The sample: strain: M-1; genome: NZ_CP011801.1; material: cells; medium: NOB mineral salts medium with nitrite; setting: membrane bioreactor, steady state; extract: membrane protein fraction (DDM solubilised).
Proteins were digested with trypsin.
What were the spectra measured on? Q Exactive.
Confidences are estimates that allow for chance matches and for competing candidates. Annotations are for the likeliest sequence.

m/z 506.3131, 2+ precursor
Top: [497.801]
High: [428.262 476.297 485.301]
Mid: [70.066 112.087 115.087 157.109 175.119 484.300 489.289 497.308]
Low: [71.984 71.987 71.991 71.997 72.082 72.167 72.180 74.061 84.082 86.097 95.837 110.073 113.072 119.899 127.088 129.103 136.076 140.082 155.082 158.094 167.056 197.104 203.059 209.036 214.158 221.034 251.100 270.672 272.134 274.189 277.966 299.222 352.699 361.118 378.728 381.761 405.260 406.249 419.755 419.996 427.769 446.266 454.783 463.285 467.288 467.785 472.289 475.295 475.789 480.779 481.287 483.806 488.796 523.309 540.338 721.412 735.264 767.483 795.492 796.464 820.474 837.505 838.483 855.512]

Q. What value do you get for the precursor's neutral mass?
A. 1010.612 Da, from (m/z − 1.00728) × 2.

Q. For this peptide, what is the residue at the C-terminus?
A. Arginine, written R.

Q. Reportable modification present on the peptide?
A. None to report.

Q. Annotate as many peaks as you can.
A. 70.066 = imm(P) | 72.082 = imm(V) | 74.061 = imm(T) | 86.097 = imm(L/I) | 112.087 = imm(R-NH3) | 157.109 = y1-H2O | 158.094 = y1-NH3 | 175.119 = y1 | 197.104 = b2-NH3 | 270.672 = b5^2 | 274.189 = y2 | 299.222 = a3 | 428.262 = y8^2 | 472.289 = y4 | 497.308 = prec-H2O^2 | 497.801 = prec-NH3^2 | 523.309 = b5-NH3 | 540.338 = b5 | 721.412 = b7-NH3 | 820.474 = b8-NH3 | 837.505 = b8 | 838.483 = y8-NH3 | 855.512 = y8

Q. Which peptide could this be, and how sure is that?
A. {"RGIGRPTVR": 0.90}

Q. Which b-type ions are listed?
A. b5 and b8.

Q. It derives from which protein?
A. Putative Vitamin B12 transporter BtuB (NITMOv2_1830, A0A0K2GBC1), residues 168 to 176.

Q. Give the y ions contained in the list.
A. y1, y2, y4 and y8.

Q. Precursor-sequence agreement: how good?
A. The calculated value is m/z 506.3121, and the resulting error is +1.9 ppm.